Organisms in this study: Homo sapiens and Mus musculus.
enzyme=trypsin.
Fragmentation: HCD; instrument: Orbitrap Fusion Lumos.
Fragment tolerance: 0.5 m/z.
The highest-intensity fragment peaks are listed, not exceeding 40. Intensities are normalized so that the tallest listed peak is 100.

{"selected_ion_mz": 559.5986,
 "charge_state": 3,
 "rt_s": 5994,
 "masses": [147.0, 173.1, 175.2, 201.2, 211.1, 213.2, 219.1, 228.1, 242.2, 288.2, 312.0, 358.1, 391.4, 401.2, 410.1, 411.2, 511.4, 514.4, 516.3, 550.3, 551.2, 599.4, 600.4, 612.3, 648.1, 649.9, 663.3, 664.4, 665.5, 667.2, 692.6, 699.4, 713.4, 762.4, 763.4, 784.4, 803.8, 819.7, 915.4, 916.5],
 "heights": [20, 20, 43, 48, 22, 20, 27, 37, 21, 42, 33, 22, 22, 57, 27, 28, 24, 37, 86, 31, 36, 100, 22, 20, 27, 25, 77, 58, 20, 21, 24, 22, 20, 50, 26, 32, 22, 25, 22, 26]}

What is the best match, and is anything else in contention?
1) VQQAC[Nethylmaleimide]EMVM[Oxidation]DILR (prob. 99%)

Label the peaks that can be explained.
516.3 y(4) | 663.3 y(5) | 401.2 y(3) | 762.4 y(6) | 201.2 y(3)^2 | 175.2 y(1) | 288.2 y(2) | 228.1 b(2) | 784.4 b(6) | 410.1 b(4)-NH3 | 763.4 y(6) 13C | 211.1 b(2)-NH3 | 915.4 b(7)

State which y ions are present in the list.
y1, y2, y3, y4, y5 and y6.

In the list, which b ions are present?
b2, b6 and b7.

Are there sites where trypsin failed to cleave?
None present.